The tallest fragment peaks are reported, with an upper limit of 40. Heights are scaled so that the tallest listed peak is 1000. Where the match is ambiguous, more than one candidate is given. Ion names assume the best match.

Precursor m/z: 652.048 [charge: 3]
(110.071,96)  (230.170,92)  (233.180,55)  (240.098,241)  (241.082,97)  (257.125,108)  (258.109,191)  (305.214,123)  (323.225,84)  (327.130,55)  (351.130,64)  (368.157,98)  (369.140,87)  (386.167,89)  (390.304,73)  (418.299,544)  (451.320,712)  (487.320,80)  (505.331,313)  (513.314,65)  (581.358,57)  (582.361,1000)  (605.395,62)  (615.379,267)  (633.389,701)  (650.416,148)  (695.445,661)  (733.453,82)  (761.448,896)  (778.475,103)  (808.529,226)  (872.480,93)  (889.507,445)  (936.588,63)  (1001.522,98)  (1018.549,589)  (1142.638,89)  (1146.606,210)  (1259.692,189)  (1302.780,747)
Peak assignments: 582.361 = y(2), 761.448 = b(4), 451.320 = y(1), 633.389 = b(3), 695.445 = y(3), 1018.549 = b(6), 418.299 = b(1), 889.507 = b(5), 505.331 = b(2), 615.379 = b(3)-H2O, 240.098 = internal QE-H2O, 808.529 = y(4), 1146.606 = b(7), 258.109 = internal QE, 1259.692 = b(8), 305.214 = intact tag, 257.125 = internal QQ, 368.157 = internal QQE-H2O, 1001.522 = b(6)-NH3, 872.480 = b(5)-NH3, 386.167 = internal QQE, 733.453 = a(4), 487.320 = b(2)-H2O, 390.304 = a(1), 936.588 = y(5), 605.395 = a(3)
Shortlist: {"(tmtpro)-ISQQQEQLLMK(tmtpro)": "confident"}
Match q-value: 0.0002

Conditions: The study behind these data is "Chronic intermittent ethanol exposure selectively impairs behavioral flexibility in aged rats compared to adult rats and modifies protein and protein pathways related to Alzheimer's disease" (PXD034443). The sample analysed here came from Rattus norvegicus. The sample: material: hippocampus; time: aged (70 weeks old at start); tmt mix: ethanol gavage and water gavage rats; fraction: 6. Peptides were generated by digestion with trypsin. Spectra from Q Exactive HF.